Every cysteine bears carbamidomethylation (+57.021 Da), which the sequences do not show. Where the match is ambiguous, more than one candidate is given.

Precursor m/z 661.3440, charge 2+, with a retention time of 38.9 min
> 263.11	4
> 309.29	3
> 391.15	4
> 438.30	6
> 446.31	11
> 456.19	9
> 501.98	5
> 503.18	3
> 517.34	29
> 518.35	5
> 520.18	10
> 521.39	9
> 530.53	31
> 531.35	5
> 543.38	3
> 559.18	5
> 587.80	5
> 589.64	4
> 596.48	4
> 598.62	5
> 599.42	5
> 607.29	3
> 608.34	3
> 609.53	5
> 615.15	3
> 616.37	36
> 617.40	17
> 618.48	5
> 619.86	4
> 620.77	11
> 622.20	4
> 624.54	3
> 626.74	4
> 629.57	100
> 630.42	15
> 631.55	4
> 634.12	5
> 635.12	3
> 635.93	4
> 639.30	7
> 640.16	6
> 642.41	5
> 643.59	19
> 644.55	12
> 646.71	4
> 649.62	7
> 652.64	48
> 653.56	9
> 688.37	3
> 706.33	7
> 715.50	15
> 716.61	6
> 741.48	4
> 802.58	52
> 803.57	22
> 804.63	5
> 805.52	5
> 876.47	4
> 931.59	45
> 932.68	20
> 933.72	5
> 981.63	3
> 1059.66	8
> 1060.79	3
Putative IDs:
1. M(ox)DKESVVASLAR (prob. 0.99)
Chemical formula: C54H96N16O20S | Monoisotopic mass: 1320.6708 Da | Measured neutral mass: 1320.673 Da
Interpreted peaks:
y_4 446.31
y_5 +A 517.34
y_6 +V 616.37
y_7 +V 715.50
y_8 +S 802.58
y_9 +E 931.59
y_10 +K 1059.66
y_10++ 530.53
b_2 +M(ox)D 263.11
b_3 +K 391.15
b_4 +E 520.18
b_5 +S 607.29
b_6 +V 706.33
b_7 +V 805.52
b_8 +A 876.47
b_6-H2O 688.37
prec-H2O++ 652.64
y_5 iso1 518.35
y_6 iso1 617.40
y_7 iso1 716.61
y_8 iso1 803.57
y_9 iso1 932.68
y_10 iso1 1060.79

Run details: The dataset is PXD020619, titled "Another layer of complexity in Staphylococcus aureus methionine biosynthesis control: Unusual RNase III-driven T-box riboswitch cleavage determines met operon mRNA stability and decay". Taxonomy: Staphylococcus aureus subsp. aureus str. Newman. Sample conditions: strain: Newman; material: cells; medium: chemically defined medium without methionine; treatment: methionine addition after methionine deprivation; dose: 10 mM methionine; time: 60 min after methionine addition; method: Orbitrap Elite, label-free. The protein sample was treated with trypsin for digestion. Fragmentation used: CID. Low-resolution MS/MS; allow 0.5 m/z on fragment masses.